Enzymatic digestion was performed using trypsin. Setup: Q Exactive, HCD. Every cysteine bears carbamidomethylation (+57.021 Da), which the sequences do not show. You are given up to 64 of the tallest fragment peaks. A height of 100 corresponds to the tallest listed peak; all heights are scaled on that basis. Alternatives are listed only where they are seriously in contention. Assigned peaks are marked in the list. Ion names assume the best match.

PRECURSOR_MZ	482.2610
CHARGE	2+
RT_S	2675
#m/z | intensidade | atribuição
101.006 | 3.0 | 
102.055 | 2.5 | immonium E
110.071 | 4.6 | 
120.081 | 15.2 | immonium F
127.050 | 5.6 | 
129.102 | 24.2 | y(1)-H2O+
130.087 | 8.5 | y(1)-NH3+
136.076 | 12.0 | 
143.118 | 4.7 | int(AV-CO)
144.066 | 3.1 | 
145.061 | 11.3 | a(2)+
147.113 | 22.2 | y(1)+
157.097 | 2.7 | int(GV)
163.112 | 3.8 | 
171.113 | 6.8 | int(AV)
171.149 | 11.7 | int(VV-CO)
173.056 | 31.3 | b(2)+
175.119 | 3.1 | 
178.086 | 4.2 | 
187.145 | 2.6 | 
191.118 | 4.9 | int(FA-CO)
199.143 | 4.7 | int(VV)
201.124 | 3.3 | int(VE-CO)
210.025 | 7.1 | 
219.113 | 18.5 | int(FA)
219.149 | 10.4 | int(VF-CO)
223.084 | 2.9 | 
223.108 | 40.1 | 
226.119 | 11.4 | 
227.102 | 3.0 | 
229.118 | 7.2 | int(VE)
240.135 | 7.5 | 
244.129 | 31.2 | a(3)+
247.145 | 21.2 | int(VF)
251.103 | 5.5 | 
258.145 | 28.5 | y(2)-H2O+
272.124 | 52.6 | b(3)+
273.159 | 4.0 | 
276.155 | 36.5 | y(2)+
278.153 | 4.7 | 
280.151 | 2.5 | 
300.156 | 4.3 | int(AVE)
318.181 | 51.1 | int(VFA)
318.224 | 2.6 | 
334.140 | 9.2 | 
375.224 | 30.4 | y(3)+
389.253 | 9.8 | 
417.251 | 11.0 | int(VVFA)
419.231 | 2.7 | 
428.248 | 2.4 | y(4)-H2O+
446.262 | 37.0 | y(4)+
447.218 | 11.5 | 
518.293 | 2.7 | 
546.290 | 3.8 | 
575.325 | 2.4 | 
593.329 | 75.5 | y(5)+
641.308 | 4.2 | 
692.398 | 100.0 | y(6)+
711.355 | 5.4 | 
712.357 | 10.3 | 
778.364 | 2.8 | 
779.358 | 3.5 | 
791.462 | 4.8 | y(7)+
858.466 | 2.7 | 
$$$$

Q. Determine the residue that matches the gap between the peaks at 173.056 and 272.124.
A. Spacing 99.068 -> valine (V), residue mass 99.068.

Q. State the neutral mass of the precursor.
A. (m/z − 1.00728) × 2 = 962.507 Da.

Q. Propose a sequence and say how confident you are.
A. DGVVFAVEK
How sure: very high, 99%

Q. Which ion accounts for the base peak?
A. The ion observed at m/z 692.398 is y(6)+. It represents the last 6 residues (VFAVEK), charge 1+.

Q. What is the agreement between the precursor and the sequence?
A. Referenced to the computed m/z of 482.2609, the error is +0.2 ppm.

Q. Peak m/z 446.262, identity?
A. The signal at m/z 446.262 is annotated y(4)+: the last 4 residues (AVEK), charge 1+.